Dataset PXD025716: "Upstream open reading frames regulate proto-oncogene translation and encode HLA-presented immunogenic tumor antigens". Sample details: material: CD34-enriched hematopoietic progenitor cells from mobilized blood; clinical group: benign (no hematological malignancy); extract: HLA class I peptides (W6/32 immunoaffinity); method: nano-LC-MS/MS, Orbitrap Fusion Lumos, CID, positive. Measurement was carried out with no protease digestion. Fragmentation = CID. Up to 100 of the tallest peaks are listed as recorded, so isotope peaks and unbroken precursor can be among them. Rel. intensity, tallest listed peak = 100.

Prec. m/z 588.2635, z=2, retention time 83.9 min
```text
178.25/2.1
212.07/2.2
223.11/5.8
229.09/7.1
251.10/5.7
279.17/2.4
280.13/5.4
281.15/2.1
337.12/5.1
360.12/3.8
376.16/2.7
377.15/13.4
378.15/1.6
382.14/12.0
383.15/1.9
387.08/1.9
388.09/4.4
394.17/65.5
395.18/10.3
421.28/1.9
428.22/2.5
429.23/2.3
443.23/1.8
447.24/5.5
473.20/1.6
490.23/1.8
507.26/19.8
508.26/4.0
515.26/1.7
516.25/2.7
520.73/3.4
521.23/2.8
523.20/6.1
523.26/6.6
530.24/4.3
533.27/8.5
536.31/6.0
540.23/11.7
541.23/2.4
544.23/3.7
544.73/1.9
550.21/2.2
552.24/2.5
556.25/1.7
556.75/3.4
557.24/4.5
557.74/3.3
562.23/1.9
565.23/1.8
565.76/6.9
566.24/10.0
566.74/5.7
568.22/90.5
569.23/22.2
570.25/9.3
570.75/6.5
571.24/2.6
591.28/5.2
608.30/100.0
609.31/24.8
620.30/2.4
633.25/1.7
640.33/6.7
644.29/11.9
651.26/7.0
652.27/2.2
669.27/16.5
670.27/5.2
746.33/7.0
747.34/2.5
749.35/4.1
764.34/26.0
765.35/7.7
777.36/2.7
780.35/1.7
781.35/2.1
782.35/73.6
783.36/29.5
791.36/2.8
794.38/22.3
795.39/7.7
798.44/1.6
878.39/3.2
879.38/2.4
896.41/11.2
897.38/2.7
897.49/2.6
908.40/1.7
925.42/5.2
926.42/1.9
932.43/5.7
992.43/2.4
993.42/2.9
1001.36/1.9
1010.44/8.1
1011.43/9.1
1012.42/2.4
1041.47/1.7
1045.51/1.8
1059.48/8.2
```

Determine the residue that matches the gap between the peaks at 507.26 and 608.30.
That is a gap of 101.04, so it matches threonine (T) (residue mass 101.05).

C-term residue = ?
Phenylalanine, written F.

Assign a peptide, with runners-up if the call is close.
SYMWTINNF (secure)

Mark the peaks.
- a2, 223.11
- internal NN, 229.09
- b2, 251.10
- y2, 280.13
- y3-H2O, 376.16
- y3-NH3, 377.15
- y3-NH3+i, 378.15
- b3, 382.14
- b3+i, 383.15
- y3, 394.17
- y3+i, 395.18
- internal TINN, 443.23
- y4-NH3, 490.23
- y4, 507.26
- y4+i, 508.26
- internal WTIN, 515.26
- a4, 540.23
- a4+i, 541.23
- b4-H2O, 550.21
- b4, 568.22
- b4+i, 569.23
- y5-NH3, 591.28
- y5, 608.30
- y5+i, 609.31
- b5-H2O, 651.26
- b5-H2O+i, 652.27
- b5, 669.27
- b5+i, 670.27
- b6-H2O, 764.34
- b6-H2O+i, 765.35
- y6-NH3, 777.36
- b6, 782.35
- b6+i, 783.36
- y6, 794.38
- y6+i, 795.39
- b7-H2O, 878.39
- b7, 896.41
- y7-NH3, 908.40
- y7, 925.42
- y7+i, 926.42
- b8-H2O, 992.43
- b8-NH3, 993.42
- b8, 1010.44

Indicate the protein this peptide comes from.
Speckle-type POZ protein-like (SPOPL, Q6IQ16), residues 33 to 41 (other genes whose proteins hold it: 1).